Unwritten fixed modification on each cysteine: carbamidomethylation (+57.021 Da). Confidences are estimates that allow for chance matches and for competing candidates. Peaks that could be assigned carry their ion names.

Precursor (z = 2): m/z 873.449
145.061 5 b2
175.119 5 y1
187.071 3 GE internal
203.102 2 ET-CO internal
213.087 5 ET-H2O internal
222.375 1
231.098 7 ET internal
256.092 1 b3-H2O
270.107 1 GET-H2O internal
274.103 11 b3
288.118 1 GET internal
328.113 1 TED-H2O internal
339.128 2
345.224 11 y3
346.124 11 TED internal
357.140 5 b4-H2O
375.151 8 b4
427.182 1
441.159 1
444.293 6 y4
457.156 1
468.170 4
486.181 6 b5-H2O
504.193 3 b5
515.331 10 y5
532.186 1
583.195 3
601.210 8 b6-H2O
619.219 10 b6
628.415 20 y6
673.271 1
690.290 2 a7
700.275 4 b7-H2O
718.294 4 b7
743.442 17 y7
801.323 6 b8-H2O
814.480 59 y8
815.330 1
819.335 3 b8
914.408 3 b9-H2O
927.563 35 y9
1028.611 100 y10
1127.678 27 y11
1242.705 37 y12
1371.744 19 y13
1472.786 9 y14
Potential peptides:
  SGETEDVTIADIAVGLR 0.99
Chemical formula: C73H124N20O29 | Monoisotopic mass: 1744.8843 Da | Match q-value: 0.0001 | From protein: Enolase (BJF96_g7533, A0A2J8FR21) | Protein's organism: Verticillium dahliae | Order not shown by the fragments: S1-G2, G15-L16

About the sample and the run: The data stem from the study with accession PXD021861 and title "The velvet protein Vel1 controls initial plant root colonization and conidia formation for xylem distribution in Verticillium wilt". Sample: Verticillium dahliae JR2. Sample conditions: strain: JR2; material: mycelium; medium: potato dextrose medium; time: 72 h growth; extract: GFP-Trap affinity pull-down. Digestion of the proteins employed trypsin. Spectra from Q Exactive HF. The software merged each recognised isotope cluster into one peak at charge 1.